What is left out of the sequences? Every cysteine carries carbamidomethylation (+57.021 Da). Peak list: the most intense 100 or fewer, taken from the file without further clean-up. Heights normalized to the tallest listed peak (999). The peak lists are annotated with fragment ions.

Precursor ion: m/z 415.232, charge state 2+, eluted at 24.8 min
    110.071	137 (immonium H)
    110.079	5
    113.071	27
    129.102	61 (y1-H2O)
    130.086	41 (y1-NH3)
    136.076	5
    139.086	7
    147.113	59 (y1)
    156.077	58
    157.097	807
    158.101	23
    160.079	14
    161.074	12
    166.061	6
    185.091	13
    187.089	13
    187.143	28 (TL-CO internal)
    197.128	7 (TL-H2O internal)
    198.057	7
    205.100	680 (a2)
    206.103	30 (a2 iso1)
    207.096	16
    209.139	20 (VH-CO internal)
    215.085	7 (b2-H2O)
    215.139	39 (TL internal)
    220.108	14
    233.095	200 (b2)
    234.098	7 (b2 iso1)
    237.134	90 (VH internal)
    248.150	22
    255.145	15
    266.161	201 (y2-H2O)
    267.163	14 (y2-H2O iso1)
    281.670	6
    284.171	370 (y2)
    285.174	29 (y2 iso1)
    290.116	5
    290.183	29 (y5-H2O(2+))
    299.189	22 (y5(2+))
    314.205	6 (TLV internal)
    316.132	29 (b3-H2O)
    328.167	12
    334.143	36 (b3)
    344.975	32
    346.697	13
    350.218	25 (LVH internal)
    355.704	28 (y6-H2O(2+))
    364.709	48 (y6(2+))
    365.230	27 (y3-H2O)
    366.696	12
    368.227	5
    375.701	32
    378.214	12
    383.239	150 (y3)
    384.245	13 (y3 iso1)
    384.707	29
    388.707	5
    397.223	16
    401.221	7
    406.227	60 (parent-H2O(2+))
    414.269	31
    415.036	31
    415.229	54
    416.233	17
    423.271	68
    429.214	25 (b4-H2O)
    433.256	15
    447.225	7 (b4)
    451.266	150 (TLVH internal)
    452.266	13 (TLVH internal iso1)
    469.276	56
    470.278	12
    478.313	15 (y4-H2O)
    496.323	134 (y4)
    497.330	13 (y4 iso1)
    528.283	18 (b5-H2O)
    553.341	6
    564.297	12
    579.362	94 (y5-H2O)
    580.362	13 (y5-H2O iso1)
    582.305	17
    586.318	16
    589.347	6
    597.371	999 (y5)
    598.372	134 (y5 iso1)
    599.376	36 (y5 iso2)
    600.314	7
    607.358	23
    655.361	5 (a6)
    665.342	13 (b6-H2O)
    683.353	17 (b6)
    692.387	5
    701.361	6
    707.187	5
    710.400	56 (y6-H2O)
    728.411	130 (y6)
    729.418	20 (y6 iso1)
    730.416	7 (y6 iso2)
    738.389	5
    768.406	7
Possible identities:
1. TMTLVHK	99%
Modified residues: none
Molecular formula: C36H64N10O10S
Calculated mass: 828.4528 Da
Residues the ladder does not order: none

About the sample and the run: Sample species: Homo sapiens. Method used for fragmentation: HCD.